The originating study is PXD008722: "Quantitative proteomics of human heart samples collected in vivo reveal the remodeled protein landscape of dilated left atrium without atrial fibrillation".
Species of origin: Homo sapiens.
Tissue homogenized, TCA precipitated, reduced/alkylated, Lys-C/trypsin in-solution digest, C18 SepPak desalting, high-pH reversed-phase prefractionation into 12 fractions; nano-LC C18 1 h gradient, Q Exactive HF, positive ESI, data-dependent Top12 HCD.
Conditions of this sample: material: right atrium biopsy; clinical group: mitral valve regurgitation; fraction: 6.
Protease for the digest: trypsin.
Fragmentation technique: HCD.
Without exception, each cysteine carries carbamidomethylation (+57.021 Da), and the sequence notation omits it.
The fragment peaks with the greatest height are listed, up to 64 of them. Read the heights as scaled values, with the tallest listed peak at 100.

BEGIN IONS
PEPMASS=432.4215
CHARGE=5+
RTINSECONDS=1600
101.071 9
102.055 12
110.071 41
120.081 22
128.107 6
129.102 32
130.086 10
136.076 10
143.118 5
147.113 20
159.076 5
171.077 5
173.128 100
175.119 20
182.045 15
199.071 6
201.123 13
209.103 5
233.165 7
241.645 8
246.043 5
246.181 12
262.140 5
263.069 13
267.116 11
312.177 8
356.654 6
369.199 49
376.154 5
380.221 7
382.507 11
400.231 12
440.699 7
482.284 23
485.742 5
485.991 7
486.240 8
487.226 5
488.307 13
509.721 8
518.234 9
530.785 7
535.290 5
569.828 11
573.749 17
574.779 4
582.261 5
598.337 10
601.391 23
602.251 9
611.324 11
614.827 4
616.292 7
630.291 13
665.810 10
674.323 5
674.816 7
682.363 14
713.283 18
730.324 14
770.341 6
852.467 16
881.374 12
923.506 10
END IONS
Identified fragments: 101.071 (imm. Q), 102.055 (imm. E), 110.071 (imm. H), 173.128 (a2), 175.119 (y1), 201.123 (b2), 241.645 (y4 2+), 312.177 (y2), 369.199 (y3), 482.284 (y4), 530.785 (y10 2+), 611.324 (y5), 614.827 (y12 2+), 682.363 (y6), 852.467 (y8), 923.506 (y9)
Top candidate: SLQDASRGDPAHAGLAELGHR (confidence 99%)
Modifications: none
Calculated monoisotopic mass: 2157.0675 Da
Error: +1.7 ppm
Bond coverage: 11 of 20
From protein: Pre-B-cell leukemia transcription factor-interacting protein 1 (PBXIP1, Q96AQ6)
Position in protein: 415-435